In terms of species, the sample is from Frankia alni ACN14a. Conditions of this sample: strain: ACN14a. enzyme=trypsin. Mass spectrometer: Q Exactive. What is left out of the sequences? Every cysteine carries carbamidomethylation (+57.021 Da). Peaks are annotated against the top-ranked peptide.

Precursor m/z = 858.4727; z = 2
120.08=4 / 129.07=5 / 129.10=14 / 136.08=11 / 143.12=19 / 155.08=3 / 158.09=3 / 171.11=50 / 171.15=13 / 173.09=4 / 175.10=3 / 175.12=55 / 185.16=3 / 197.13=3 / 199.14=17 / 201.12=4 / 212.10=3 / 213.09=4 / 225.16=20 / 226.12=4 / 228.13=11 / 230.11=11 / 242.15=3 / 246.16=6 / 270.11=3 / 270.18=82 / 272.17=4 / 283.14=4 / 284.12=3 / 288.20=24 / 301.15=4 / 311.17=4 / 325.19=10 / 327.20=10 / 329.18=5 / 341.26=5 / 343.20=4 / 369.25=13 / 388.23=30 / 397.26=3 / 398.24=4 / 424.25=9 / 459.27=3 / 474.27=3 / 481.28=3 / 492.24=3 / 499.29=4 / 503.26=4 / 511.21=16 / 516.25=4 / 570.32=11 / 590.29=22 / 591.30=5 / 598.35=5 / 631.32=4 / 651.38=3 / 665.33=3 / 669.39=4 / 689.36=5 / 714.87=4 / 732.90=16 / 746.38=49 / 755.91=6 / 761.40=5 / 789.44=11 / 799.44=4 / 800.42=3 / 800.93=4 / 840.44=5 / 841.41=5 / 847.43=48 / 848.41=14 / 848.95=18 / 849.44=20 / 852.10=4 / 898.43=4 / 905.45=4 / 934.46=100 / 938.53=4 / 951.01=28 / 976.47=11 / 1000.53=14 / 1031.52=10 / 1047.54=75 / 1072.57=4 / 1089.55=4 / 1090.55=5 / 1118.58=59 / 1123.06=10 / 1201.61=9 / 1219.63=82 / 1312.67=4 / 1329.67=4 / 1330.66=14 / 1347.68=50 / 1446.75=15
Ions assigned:
175.12: y1
246.16: y2
388.23: y4
503.26: y5
590.29: y6
689.36: y7
746.38: y8
847.43: y9
934.46: y10
1047.54: y11
1118.58: y12
1219.63: y13
1347.68: y14
1446.75: y15
171.11: b2
270.18: b3
369.25: b4
598.35: b6
669.39: b7
158.09: y1-NH3
1201.61: y13-H2O
1329.67: y14-H2O
1330.66: y14-NH3
714.87: y15-H2O 2+
651.38: b7-H2O
143.12: a2
341.26: a4
155.08: internal TA-H2O
171.15: internal VV-CO
173.09: internal TA
199.14: internal VV
201.12: internal LS
212.10: internal QT-H2O
228.13: internal VQ
230.11: internal QT
283.14: internal QTA-H2O
301.15: internal QTA
311.17: internal VQT-H2O
327.20: internal VVQ
329.18: internal VQT
Leading candidate: AVVVQTALSTGVSDAAAR [0.90]
Modifications: none; Formula: C72H126N22O26; Theoretical neutral mass: 1714.9214 Da; Error: +5.5 ppm; Taxon: Frankia alni; Neutral mass: 1714.931 Da; Order taken from the database: A1-V2